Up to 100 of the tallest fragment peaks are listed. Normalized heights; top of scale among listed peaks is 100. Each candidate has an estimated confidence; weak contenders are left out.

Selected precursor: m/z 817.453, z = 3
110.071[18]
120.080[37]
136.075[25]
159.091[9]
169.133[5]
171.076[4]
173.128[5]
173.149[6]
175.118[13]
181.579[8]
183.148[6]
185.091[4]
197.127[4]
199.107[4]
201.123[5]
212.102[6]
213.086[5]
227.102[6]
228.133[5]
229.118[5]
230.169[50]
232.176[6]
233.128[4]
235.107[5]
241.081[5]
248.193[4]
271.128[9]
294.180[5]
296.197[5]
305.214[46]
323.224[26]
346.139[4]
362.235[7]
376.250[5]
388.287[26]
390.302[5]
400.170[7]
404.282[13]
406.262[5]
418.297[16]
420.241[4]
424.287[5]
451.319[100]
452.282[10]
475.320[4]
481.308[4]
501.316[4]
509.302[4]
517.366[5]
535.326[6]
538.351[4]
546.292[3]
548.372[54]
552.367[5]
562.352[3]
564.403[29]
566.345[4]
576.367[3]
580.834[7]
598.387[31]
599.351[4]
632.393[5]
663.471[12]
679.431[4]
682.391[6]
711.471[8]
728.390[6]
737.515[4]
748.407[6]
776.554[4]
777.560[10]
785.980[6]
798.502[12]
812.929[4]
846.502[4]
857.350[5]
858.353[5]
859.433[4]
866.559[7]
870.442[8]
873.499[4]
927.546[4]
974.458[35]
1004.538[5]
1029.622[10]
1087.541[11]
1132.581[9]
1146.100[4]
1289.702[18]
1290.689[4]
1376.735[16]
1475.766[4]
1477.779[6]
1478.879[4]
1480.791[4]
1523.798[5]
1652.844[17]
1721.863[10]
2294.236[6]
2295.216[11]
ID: (tmtpro)-K(tmtpro)EYMESFESIFK(tmtpro), very high, 99%
Chemical formula: C95[13C]21H179N17[15N]6O31S
Calculated monoisotopic mass: 2449.3385 Da
Share of listed intensity explained: 36%
Cleavages seen: 11 of 11
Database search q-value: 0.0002
Annotated peaks:
| m/z | ion |
|---|---|
| 120.080 | F immonium |
| 136.075 | Y immonium |
| 305.214 | cleaved tag |
| 451.319 | y1 |
| 580.834 | b4^2 |
| 598.387 | y2 |
| 711.471 | y3 |
| 737.515 | b1 |
| 798.502 | y4 |
| 866.559 | b2 |
| 870.442 | b9^2 |
| 927.546 | y5 |
| 1029.622 | b3 |
| 1289.702 | b5 |
| 1290.689 | y8 |
| 1376.735 | b6 |
| 1523.798 | b7 |
| 1652.844 | b8 |
| 1721.863 | b9-18 |

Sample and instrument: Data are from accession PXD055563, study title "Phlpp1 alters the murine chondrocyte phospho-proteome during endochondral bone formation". The specimen is from Mus musculus. Conditions of this sample: material: chondrocytes; extract: total protein (unenriched); fraction: 01. The peptides result from digestion with trypsin. These spectra were measured on Orbitrap Fusion Lumos.